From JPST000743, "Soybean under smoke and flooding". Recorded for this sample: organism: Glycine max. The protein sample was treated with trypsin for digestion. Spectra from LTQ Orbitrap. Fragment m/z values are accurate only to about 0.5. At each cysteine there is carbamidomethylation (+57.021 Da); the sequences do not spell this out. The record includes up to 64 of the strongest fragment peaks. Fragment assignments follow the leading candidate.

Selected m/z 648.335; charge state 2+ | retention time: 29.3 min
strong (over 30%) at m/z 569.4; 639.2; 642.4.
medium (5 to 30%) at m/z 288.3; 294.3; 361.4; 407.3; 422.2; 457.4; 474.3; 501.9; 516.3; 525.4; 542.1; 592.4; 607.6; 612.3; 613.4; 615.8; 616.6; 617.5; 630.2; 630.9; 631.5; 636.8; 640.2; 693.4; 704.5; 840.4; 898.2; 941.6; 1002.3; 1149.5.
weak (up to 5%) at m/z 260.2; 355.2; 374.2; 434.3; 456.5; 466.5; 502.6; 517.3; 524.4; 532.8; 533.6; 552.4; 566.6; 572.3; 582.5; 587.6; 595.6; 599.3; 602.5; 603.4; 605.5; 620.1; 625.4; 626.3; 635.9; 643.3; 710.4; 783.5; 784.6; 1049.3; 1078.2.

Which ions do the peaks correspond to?
precursor-H2O++ 639.2
y10++ 569.4
y5+ 592.4
y6+ 693.4
y7+ 840.4
b11+ 1149.5
b7+ 704.5
y8+ 941.6
b4+ 355.2
b6+ 603.4
b8-H2O+ 783.5
b5+ 456.5

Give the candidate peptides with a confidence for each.
GTPVTFTPYNAK, 99%

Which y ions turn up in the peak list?
y5, y6, y7, y8 and y10.